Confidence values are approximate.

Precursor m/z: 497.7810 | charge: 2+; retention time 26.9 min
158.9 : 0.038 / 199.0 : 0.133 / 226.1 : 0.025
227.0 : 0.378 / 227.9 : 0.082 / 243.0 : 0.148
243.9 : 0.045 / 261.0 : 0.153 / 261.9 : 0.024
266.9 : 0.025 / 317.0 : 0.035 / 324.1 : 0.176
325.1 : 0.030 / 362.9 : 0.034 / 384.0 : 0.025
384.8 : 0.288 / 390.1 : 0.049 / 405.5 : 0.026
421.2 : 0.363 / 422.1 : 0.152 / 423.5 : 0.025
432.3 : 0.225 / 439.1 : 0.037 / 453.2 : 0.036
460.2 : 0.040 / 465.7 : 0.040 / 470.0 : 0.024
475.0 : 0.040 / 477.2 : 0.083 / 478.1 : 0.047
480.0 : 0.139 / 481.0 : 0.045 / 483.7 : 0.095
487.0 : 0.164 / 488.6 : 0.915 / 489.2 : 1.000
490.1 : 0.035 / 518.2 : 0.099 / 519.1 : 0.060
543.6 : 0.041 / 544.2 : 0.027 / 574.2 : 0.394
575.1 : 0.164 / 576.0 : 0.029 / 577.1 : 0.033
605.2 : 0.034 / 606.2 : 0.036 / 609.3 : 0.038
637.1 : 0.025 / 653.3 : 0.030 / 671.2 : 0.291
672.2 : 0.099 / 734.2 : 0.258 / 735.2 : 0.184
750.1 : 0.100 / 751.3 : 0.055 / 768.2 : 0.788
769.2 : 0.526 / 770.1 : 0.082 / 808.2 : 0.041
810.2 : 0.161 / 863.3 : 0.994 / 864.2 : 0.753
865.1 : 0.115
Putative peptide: EPPPRRSR
Match probability: 0.85
Modified residues: none; Formula: C41H71N17O12; Bonds covered: 4 of 7; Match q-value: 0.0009; Protein: Dual specificity protein kinase CLK3 (CLK3, P49761); Observed mass: 993.547 Da; Residues the ladder does not order: E1-P2, R6-R8
Peak annotations: 199.0 a2, 227.0 b2, 324.1 b3, 384.8 y6(2+), 421.2 b4, 488.6 parent-H2O(2+), 574.2 y4, 575.1 y4 isotope, 577.1 b5, 653.3 y5-H2O, 671.2 y5, 672.2 y5 isotope, 768.2 y6

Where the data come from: Species: Homo sapiens. Enzymatic digestion was performed using trypsin. The data come from LTQ Orbitrap Velos. Low-resolution MS/MS; allow 0.5 m/z on fragment masses.